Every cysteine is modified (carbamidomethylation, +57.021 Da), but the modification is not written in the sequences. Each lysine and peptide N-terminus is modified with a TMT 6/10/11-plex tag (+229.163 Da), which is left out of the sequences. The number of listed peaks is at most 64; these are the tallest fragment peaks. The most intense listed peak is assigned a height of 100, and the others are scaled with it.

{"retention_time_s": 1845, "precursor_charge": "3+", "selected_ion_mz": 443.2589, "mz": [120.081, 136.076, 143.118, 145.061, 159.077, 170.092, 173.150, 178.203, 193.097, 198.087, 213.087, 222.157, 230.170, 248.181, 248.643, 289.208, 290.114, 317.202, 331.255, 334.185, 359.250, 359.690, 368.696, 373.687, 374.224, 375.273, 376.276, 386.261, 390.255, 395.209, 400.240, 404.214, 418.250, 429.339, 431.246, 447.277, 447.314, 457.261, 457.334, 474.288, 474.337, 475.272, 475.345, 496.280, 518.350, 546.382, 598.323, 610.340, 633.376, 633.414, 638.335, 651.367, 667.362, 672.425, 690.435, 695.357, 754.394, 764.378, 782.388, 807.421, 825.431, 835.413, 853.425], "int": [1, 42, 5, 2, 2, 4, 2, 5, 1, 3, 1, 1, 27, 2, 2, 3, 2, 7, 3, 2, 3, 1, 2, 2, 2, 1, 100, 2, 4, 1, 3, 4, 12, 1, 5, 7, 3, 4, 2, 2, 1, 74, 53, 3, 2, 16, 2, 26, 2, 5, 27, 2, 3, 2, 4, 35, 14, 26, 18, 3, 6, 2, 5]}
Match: STGYGSAVK
Probability correct: 99%
Precursor error: -0.0 ppm; Cleavages seen: 8 of 8; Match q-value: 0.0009; Source protein: Alcohol dehydrogenase 1 (Adh1, P00329); Residues: 178-186; Observed mass: 1326.755 Da; Cleavage: one end was not made by the enzyme; Residues whose order the peaks leave open: none
Interpreted peaks:
ion	m/z
imm Y	136.076
int. GS	145.061
int. TG	159.077
whole tag	230.170
a1	289.208
b1	317.202
y1-NH3	359.250
y1	376.276
a2	390.255
b2-H2O	400.240
b2	418.250
a3	447.277
b3-H2O	457.261
y2-H2O	457.334
b3	475.272
y2	475.345
y3	546.382
a4	610.340
y4	633.414
b4	638.335
a5	667.362
y5-H2O	672.425
y5	690.435
b5	695.357
a6	754.394
b6-H2O	764.378
b6	782.388
a7	825.431
b7-H2O	835.413
b7	853.425

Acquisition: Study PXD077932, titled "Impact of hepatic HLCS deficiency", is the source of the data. The specimen is from Mus musculus. Sample details: run type: fraction series; material: liver; genotype: Hlcs floxed; time: 24 h fasted; tmt mix: eGFP-injected control and iCre-injected Hlcs liver knockout; fraction: 3. The proteins had been digested by trypsin. Tandem mass spectra were obtained on Orbitrap Fusion Lumos by means of HCD fragmentation.